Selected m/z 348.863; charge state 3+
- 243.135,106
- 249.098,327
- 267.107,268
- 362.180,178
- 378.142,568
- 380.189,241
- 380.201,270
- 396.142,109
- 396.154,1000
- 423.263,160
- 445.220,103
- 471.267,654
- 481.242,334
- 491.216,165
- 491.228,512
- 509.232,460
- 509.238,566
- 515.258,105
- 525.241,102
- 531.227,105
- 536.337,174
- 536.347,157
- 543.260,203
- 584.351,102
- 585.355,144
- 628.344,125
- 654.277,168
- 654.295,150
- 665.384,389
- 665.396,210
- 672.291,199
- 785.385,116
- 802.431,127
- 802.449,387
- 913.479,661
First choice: IEHEIYIK (secure, 98%)
Elemental formula: C49H77N11O14; Explained intensity: 55%; Measured neutral mass: 1043.567 Da
Ion assignments: 243.135 [b(2)+] | 362.180 [b(3)-H2O+] | 378.142 [internal EHE-H2O] | 396.154 [internal EHE] | 423.263 [y(3)+] | 481.242 [a(4)+] | 491.228 [b(4)-H2O+] | 509.238 [b(4)+] | 536.347 [y(4)+] | 543.260 [internal HEIY] | 665.384 [y(5)+] | 785.385 [b(6)+] | 802.449 [y(6)+] | 913.479 [y(7)-H2O+]

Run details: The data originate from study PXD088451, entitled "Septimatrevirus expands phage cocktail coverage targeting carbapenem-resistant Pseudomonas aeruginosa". Cleaved with trypsin. Instrument of acquisition: timsTOF HT.